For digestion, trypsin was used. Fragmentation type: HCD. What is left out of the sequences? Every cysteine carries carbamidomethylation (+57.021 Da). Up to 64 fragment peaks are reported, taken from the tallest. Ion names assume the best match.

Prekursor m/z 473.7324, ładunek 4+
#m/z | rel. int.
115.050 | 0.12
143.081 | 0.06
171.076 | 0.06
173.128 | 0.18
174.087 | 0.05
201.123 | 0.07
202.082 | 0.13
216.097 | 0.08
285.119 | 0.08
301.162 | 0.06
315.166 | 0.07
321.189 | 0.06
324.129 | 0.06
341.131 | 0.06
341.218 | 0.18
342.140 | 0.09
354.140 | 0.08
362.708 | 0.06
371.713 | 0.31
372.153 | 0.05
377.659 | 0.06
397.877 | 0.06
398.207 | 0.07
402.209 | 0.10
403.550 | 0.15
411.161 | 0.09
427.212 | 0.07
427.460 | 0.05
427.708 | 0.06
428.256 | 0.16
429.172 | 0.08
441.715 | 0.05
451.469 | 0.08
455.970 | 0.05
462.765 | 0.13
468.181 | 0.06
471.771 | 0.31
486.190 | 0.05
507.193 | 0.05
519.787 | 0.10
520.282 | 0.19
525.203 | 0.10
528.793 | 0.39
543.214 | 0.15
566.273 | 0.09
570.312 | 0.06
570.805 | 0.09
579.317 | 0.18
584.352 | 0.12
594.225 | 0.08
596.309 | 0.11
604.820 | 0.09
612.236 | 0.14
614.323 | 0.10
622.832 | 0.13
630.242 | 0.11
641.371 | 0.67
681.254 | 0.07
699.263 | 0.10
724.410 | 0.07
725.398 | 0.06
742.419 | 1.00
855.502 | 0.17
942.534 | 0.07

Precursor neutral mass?
1890.900 Da, from (m/z − 1.00728) × 4.

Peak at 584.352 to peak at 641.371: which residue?
The step is 57.019; glycine (G) has residue mass 57.021 and matches it.

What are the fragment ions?
* 341.22 = y3
* 584.35 = y5
* 641.37 = y6
* 321.19 = y6²⁺
* 742.42 = y7
* 371.71 = y7²⁺
* 855.50 = y8
* 428.26 = y8²⁺
* 942.53 = y9
* 471.77 = y9²⁺
* 528.79 = y10²⁺
* 579.32 = y11²⁺
* 622.83 = y12²⁺
* 115.05 = b2
* 724.41 = y7-H2O
* 725.40 = y7-NH3
* 362.71 = y7-H2O²⁺
* 462.77 = y9-H2O²⁺
* 519.79 = y10-H2O²⁺
* 520.28 = y10-NH3²⁺
* 570.31 = y11-H2O²⁺
* 570.81 = y11-NH3²⁺
* 614.32 = y12-NH3²⁺
* 342.14 = b5-H2O
* 429.17 = b6-H2O
* 486.19 = b7-H2O
* 543.21 = b8-H2O
* 630.24 = b9-H2O
* 173.13 = internal SL-CO
* 174.09 = internal NS-CO
* 201.12 = internal SL
* 202.08 = internal NS
* 216.10 = internal TN
* 301.16 = internal GSR
* 315.17 = internal NSL
* 402.21 = internal TGSR

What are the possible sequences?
{"GGGTSSGGSSTNSLTGSRPPK": "99%"}

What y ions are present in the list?
y3, y5, y6, y7, y8, y9, y10, y11 and y12.